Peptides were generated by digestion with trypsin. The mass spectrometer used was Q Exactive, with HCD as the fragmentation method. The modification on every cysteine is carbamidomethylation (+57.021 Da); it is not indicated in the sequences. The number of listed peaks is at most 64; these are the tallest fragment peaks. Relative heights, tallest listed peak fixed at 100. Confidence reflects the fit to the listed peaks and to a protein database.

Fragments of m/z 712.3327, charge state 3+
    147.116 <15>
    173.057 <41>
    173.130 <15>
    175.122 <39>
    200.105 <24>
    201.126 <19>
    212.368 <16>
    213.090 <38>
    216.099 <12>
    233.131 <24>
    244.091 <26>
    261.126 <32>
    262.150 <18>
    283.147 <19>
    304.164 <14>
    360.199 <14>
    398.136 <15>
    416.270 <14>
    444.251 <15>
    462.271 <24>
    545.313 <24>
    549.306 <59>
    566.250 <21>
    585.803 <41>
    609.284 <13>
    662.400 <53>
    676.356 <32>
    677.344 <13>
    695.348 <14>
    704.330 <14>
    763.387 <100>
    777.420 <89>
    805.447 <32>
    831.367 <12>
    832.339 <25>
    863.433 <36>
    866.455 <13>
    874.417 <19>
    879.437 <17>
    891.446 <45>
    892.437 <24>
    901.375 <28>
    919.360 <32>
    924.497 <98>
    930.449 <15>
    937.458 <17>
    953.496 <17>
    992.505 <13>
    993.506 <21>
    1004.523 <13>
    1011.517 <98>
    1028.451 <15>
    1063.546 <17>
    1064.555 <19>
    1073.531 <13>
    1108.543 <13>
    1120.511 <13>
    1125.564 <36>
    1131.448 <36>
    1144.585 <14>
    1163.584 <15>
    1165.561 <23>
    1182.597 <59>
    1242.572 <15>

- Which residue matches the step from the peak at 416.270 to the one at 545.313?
  They sit 129.043 apart, and that matches glutamate (E) (residue mass 129.043).

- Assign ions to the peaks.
  y6+ = 763.387, y7+ = 891.446, y1+ = 175.122, b10+ = 1131.448, b8+ = 919.360, y5+ = 676.356, b8-H2O+ = 901.375, b7+ = 832.339, y4+ = 545.313, y7-NH3+ = 874.417, y3+ = 416.270, y8+ = 1004.523

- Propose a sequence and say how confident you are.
  FCCHGGLSPDLQSMEQIR (prob. 99%)

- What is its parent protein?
  Serine/threonine-protein phosphatase PP1-alpha catalytic subunit (PPP1CA, P62136), residues 170 to 187; it is shared, with other genes numbering 2.